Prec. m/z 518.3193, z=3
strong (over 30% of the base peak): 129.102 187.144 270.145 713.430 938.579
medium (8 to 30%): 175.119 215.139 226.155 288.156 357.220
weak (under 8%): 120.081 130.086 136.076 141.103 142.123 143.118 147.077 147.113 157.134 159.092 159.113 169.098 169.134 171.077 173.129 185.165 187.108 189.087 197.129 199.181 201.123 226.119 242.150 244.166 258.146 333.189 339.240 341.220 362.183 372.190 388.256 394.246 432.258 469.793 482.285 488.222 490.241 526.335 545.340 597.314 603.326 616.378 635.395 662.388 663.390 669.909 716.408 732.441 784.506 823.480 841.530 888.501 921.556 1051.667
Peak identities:
int. PA-CO: 141.103
int. SV-CO: 159.113
int. PA: 169.098
int. TS-H2O: 171.077
y1+: 175.119
int. SV: 187.108
a2+: 187.144
int. TS: 189.087
b2-H2O+: 197.129
b2+: 215.139
int. PK: 226.155
int. VAS: 258.146
int. TSV-H2O: 270.145
int. TSV: 288.156
y3+: 333.189
int. LPK: 339.240
y7++: 357.220
int. PKPA: 394.246
y4+: 432.258
y9++: 469.793
y10++: 526.335
y5+: 545.340
y6+: 616.378
y13++: 669.909
y7+: 713.430
y8+: 841.530
y9-NH3+: 921.556
y9+: 938.579
y10+: 1051.667
Best hit: TITSVLPKPALVASR
Probability correct: 99%
Lower-ranked matches: none found
PTMs: none | Calculated mass: 1551.9348 Da | Precursor error: +0.8 ppm | Bond coverage: 10 of 14 | Source protein: Carbamoyl-phosphate synthase [ammonia], mitochondrial (CPS1, P31327) | Location: 405-419 | Observed mass: 1551.936 Da

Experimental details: The sample originates from Homo sapiens. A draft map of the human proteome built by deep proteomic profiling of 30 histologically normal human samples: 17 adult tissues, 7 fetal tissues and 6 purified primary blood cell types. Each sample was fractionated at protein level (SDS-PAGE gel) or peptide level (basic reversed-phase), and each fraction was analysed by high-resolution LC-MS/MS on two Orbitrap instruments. Recorded for this sample: clinical group: histologically normal; time: fetal; material: liver; extract: basic reversed-phase peptide fractionation; method: basic reversed-phase fractionation, LTQ Orbitrap Elite; fraction: 02. Fragmentation | HCD.